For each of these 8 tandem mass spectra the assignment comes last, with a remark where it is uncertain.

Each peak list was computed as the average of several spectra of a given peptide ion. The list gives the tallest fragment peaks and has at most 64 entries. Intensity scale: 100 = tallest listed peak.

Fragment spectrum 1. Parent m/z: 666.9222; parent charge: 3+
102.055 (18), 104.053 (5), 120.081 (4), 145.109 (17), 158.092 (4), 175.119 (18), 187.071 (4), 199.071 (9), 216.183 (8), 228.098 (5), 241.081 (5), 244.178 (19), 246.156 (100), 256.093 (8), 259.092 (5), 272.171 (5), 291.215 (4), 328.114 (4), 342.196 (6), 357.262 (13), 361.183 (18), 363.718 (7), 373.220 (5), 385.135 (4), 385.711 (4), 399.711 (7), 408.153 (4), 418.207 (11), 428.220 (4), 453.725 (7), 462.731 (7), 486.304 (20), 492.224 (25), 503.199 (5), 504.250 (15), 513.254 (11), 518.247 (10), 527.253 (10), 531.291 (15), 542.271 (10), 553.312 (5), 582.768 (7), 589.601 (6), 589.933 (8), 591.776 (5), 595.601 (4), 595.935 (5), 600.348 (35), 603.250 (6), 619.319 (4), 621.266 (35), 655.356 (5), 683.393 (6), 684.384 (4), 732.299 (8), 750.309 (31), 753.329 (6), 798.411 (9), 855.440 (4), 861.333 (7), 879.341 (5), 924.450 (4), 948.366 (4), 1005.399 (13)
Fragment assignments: y1 +R (175.119) | y2 +A (246.156) | y3 +D (361.183) | y4 +M (492.224) | y5 +E (621.266) | y6 +E (750.309) | b1 +(+144.10)-V (244.178) | b2 +I (357.262) | b3 +E (486.304) | b4 +N (600.348) | y1-NH3 (158.092) | y5-H2O (603.250) | y6-H2O (732.299) | y8-H3PO4 (948.366) | y9-H3PO4 (1005.399) | y9-H3PO4++ (503.199) | b6-H3PO4 (798.411) | b7-H3PO4 (855.440) | a1 (216.183) | int. DA (187.071) | int. EE-H2O (241.081) | int. EE (259.092) | imm E (102.055) | imm M (104.053) | tag ion (145.109)
Interpretation: (+144.10)-VIENT(+79.97)DGS(+79.97)EEEMDAR
Conf.: 99%
Next best: nothing close
Bonds covered: 10 of 14

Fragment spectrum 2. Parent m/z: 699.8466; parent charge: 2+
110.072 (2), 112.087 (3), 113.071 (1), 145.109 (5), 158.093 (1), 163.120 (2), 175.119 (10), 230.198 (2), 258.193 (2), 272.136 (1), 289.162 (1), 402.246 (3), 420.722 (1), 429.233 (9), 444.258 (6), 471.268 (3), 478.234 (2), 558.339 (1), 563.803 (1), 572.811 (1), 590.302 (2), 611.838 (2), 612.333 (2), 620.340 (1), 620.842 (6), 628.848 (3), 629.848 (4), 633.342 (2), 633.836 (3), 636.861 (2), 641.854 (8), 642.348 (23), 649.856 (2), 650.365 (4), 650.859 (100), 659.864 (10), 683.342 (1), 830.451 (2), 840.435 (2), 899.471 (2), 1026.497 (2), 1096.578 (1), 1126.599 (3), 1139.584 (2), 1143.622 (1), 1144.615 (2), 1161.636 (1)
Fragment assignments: y1 +R (175.119) | y2 +N (289.162) | y3 +L (402.246) | b1 +(+144.10)-L (258.193) | b3 +AD (444.258) | b6 +RTE (830.451) | y1-NH3 (158.093) | y2-NH3 (272.136) | y4-H3PO4 (471.268) | y7-H3PO4++ (429.233) | b7-H3PO4 (899.471) | b9-H3PO4 (1126.599) | b9-H3PO4++ (563.803) | a1 (230.198) | precursor-H3PO4++ (650.859) | imm R-NH3 (112.087) | tag ion (145.109)
Interpretation: (+144.10)-LADRTES(+79.97)LNR
Conf.: 98%
Next best: nothing close
Bonds covered: 6 of 9

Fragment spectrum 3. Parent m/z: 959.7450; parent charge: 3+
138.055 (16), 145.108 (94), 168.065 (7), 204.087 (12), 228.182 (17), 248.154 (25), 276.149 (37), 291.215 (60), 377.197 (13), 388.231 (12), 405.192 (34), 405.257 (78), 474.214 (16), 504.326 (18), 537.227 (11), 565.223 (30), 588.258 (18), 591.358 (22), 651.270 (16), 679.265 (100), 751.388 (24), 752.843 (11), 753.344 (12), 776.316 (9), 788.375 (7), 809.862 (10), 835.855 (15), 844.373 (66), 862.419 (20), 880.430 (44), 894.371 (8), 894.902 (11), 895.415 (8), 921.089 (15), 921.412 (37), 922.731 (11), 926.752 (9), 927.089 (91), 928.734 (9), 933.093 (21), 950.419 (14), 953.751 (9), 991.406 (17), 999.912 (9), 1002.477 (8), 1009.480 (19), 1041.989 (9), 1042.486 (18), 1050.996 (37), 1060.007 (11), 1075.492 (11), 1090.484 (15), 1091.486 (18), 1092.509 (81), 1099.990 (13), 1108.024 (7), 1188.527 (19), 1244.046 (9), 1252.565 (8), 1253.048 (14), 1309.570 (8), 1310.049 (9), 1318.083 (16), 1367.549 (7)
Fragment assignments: y1 +K(+144.10) (291.215) | y2 +N (405.257) | y3 +V (504.326) | y4 +S (591.358) | y5 +C(+57.02) (751.388) | y6 +E (880.430) | y8 +PD (1092.509) | y14++ (894.371) | y18++ (1099.990) | b1 +(+144.10)-M (276.149) | b2 +E (405.192) | b3 +C(+57.02) (565.223) | b4 +N (679.265) | b5 +P (776.316) | b7 +SQ (991.406) | b8 +V (1090.484) | b12++ (752.843) | b13++ +N (809.862) | y2-NH3 (388.231) | y6-H2O (862.419) | y8-NH3 (1075.492) | y13-H3PO4++ (788.375) | y17-H3PO4++ (1002.477) | y18-H3PO4++ (1050.996) | y19-H3PO4++ (1108.024) | b14-H3PO4++ (844.373) | b16-H3PO4++ (950.419) | a1 (248.154) | a2 (377.197) | a3 (537.227) | a4 (651.270) | precursor-H3PO4+++ (927.089) | tag ion (145.108) | b12++ iso1 (753.344) | b8 iso1 (1091.486)
Interpretation: (+144.10)-MEC(+57.02)NPSQVNGSRNS(+79.97)PDEC(+57.02)SVNK(+144.10)
Conf.: 95%
Next best: nothing close
Bonds covered: 16 of 21

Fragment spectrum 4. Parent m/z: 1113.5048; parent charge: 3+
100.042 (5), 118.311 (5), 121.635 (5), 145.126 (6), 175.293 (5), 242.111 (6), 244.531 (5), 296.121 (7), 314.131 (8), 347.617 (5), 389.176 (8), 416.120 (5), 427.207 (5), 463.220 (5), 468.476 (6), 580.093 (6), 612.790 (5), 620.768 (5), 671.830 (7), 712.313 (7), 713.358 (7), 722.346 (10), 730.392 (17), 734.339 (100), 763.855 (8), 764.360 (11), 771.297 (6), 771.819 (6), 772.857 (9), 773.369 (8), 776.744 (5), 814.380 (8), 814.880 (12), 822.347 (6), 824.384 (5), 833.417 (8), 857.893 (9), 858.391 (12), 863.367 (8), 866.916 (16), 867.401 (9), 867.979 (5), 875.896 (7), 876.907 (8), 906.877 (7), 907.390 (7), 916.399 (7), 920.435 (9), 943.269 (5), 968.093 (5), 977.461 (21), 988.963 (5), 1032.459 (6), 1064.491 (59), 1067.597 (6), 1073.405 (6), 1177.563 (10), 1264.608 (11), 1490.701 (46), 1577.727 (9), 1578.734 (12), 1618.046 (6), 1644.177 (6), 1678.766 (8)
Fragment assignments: y5 (463.220) | y8 +PSS (734.339) | y9 +V (833.417) | y10 +S (920.435) | y11 +G (977.461) | y12 +S (1064.491) | y13 +I (1177.563) | y14 +S (1264.608) | y16 +PE (1490.701) | y17 +S (1577.727) | y18 +T (1678.766) | b2 +(+144.10)-ED (389.176) | b4-H3PO4 (730.392) | b11-NH3++ (771.819) | b12-NH3++ (822.347) | b14-H3PO4++ (875.896) | b14-NH3++ (916.399) | b16-H3PO4++ (988.963) | b17-H3PO4++ (1032.459) | int. PSE-H2O (296.121) | int. PSE (314.131) | y17 iso1 (1578.734)
Interpretation: (+144.10)-EDK(+144.10)S(+79.97)PSEESTTTTSPESISGSVPSSGSSGR
Conf.: 55%
Next best: (+144.10)-EDK(+144.10)SPS(+79.97)EESTTTTSPESISGSVPSSGSSGR (prob. 10%); (+144.10)-EDK(+144.10)SPSEES(+79.97)TTTTSPESISGSVPSSGSSGR (prob. 10%); (+144.10)-EDK(+144.10)SPSEESTTTTS(+79.97)PESISGSVPSSGSSGR (prob. 5%)
Localization is not certain.

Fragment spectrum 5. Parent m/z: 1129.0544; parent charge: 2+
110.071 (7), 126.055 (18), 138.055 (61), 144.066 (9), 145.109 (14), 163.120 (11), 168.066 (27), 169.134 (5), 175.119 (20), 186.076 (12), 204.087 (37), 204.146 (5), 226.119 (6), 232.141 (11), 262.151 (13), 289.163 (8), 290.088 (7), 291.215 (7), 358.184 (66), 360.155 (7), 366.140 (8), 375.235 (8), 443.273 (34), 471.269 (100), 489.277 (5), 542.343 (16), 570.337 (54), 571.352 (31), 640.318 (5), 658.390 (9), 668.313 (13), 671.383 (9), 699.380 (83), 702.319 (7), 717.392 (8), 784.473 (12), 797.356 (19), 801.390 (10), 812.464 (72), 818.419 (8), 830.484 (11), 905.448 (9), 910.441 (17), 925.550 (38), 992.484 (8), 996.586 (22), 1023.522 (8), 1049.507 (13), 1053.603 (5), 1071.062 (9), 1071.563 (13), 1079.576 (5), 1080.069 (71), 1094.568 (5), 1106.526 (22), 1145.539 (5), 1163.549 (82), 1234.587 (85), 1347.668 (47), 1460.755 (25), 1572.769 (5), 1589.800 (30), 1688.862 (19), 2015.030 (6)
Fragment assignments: y1 +R (175.119) | y2 +S (262.151) | y3 +L (375.235) | y5 +PV (571.352) | y6 +S (658.390) | y7 +C(+57.02) (818.419) | y8 +S (905.448) | y9 +S (992.484) | y10 +G (1049.507) | y11 +G (1106.526) | y12 +G (1163.549) | y13 +A (1234.587) | y14 +L (1347.668) | y15 +L (1460.755) | y16 +E (1589.800) | y17 +V (1688.862) | b1 +(+144.10)-S (232.141) | b2 +G (289.163) | b5 +S(+79.97)IV (668.313) | b6 +E (797.356) | b7 +L (910.441) | b8 +L (1023.522) | b9 +A (1094.568) | y7-NH3 (801.390) | y12-H2O (1145.539) | y16-NH3 (1572.769) | b3-H3PO4 (358.184) | b4-H3PO4 (471.269) | b5-H3PO4 (570.337) | b6-H3PO4 (699.380) | b7-H3PO4 (812.464) | b8-H3PO4 (925.550) | b9-H3PO4 (996.586) | b10-H3PO4 (1053.603) | a1 (204.146) | a5 (640.318) | precursor-H3PO4++ (1080.069) | tag ion (145.109)
Interpretation: (+144.10)-SGS(+79.97)IVELLAGGGSSC(+57.02)SPVLSR
Conf.: 99%
Next best: nothing close
Bonds covered: 18 of 20

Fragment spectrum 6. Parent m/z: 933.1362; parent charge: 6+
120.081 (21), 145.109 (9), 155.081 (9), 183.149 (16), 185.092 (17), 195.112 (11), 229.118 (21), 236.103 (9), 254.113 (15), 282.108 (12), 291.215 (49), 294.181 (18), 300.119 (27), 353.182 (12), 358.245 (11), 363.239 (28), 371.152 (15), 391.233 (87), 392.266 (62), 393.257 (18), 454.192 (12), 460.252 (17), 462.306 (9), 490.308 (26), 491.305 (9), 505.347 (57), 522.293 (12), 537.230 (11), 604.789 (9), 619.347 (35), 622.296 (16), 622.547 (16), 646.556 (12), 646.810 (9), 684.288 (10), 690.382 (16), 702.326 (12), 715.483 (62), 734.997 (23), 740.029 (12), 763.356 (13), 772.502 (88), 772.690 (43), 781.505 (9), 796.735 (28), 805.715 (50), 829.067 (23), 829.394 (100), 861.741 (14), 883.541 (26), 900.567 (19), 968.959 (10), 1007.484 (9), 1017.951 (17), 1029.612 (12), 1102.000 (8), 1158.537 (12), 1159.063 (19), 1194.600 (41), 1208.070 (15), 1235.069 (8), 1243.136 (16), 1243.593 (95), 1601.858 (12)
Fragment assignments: y1 +K(+144.10) (291.215) | y2 +T (392.266) | y3 +L (505.347) | y5 +PI (715.483) | y5++ (358.245) | y6 +G (772.502) | y7 +Q (900.567) | y8 +E (1029.612) | y14 (1601.858) | b7 (1007.484) | b15++ (1017.951) | b17++ +PA (1102.000) | b17+++ (734.997) | b18++ +I (1158.537) | b18+++ (772.690) | b19++ +V (1208.070) | b19+++ (805.715) | b20++ +A (1243.593) | b20+++ (829.394) | b21+++ +P (861.741) | y7-NH3 (883.541) | b15-H3PO4++ (968.959) | b19-H3PO4++ (1159.063) | b20-H3PO4++ (1194.600) | b20-NH3++ (1235.069) | b21-H3PO4++ (1243.136) | int. GP (155.081) | int. PS (185.092) | int. PP (195.112) | int. VE (229.118) | int. PSD-H2O (282.108) | int. PPV (294.181) | int. PSD (300.119) | int. PSDA (371.152) | int. PPPV (391.233) | int. PPPVV (490.308) | int. PPVVE (522.293) | int. PPPVVE (619.347) | imm F (120.081) | tag ion (145.109) | int. PPPVV iso1 (491.305)
Interpretation: (+144.10)-DSSK(+144.10)GEDS(+79.97)AEESDGK(+144.10)PAIVAPPPVVEAVSNPSSVFPSDATTEQGPILTK(+144.10)
Conf.: 45%
Next best: (+144.10)-DSSK(+144.10)GEDSAEES(+79.97)DGK(+144.10)PAIVAPPPVVEAVSNPSSVFPSDATTEQGPILTK(+144.10) (prob. 30%); (+144.10)-DS(+79.97)SK(+144.10)GEDSAEESDGK(+144.10)PAIVAPPPVVEAVSNPSSVFPSDATTEQGPILTK(+144.10) (prob. 5%); (+144.10)-DSS(+79.97)K(+144.10)GEDSAEESDGK(+144.10)PAIVAPPPVVEAVSNPSSVFPSDATTEQGPILTK(+144.10) (prob. 5%)
Localization is not certain.

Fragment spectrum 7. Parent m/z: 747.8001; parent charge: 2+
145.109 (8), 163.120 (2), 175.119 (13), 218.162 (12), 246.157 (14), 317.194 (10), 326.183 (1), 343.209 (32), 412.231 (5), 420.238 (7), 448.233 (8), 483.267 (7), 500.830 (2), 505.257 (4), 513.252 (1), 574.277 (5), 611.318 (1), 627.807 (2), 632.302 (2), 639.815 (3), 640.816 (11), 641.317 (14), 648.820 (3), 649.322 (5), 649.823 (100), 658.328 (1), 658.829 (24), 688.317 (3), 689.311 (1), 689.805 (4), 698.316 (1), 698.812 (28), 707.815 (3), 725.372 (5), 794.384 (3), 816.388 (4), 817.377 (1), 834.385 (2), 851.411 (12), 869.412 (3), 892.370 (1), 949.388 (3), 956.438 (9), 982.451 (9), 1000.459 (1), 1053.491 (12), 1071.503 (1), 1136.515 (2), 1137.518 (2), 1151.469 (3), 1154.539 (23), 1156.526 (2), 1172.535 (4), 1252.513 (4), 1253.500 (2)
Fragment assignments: y1 +R (175.119) | y3 +PA (343.209) | b1 +(+144.10)-T (246.157) | b2 +A (317.194) | b3 +M (448.233) | b4 +G (505.257) | y3-NH3 (326.183) | y4-H3PO4 (412.231) | y5-H3PO4 (483.267) | y7-H3PO4 (725.372) | y8-H3PO4 (892.370) | y9-H3PO4 (949.388) | b5-H3PO4 (574.277) | b6-H3PO4 (688.317) | b10-H3PO4 (1151.469) | a1 (218.162) | a3 (420.238) | precursor-H3PO4++ (698.812) | tag ion (145.109) | b6-H3PO4 iso1 (689.311)
Interpretation: (+144.10)-TAMGS(+79.97)NQAS(+79.97)PAR
Conf.: 99%
Next best: nothing close
Bonds covered: 6 of 11

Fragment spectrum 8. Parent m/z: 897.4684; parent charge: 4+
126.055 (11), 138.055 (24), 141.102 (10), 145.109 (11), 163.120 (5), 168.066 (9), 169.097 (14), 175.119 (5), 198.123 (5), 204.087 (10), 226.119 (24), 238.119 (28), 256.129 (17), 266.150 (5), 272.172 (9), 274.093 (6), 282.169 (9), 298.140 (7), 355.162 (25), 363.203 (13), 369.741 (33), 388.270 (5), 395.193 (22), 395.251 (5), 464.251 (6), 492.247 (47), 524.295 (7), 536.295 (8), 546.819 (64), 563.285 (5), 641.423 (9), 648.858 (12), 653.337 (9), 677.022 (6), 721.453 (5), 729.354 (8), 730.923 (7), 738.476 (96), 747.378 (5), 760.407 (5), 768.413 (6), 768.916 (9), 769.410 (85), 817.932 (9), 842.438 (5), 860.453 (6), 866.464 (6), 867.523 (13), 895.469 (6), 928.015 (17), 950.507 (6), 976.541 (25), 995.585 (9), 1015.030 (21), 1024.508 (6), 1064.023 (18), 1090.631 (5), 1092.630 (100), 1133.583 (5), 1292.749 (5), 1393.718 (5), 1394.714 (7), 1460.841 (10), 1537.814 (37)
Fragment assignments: y1 +R (175.119) | y2 +P (272.172) | y4 +PK(+144.10) (641.423) | y5 +P (738.476) | y5++ (369.741) | y6 +E (867.523) | y7 +Q (995.585) | y8 +P (1092.630) | y8++ (546.819) | y10 +SL (1292.749) | y12 +PA (1460.841) | y12++ (730.923) | y16++ (928.015) | y17++ +P (976.541) | b1 +(+144.10)-H (282.169) | b2 +L (395.251) | b3 +E (524.295) | b4 +E (653.337) | b6 +LE (895.469) | b7 +E (1024.508) | b8++ +K(+144.10) (648.858) | b16++ (1064.023) | y5-NH3 (721.453) | b11-H3PO4 (1537.814) | b11-H3PO4++ (769.410) | b12-H3PO4++ (817.932) | b13-H3PO4++ (866.464) | b15-H3PO4++ (950.507) | b16-H3PO4++ (1015.030) | int. PA-CO (141.102) | int. PA (169.097) | int. PQ-CO (198.123) | int. PQ (226.119) | int. PAS-H2O (238.119) | int. PAS (256.129) | int. PPA (266.150) | int. PAE (298.140) | int. PQE (355.162) | int. PPPA (363.203) | int. PPAE (395.193) | int. PPPAE (492.247) | int. PPAEPA (563.285) | tag ion (145.109)
Interpretation: (+144.10)-HLEELEEK(+144.10)SAT(+79.97)PPPAEPASLPQEPPK(+144.10)PR
Conf.: 85%
Next best: (+144.10)-HLEELEEK(+144.10)S(+79.97)ATPPPAEPASLPQEPPK(+144.10)PR (prob. 15%)
Localization is not certain.
Bonds covered: 18 of 27

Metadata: The sample originates from Mus musculus. Fragmentation method: HCD.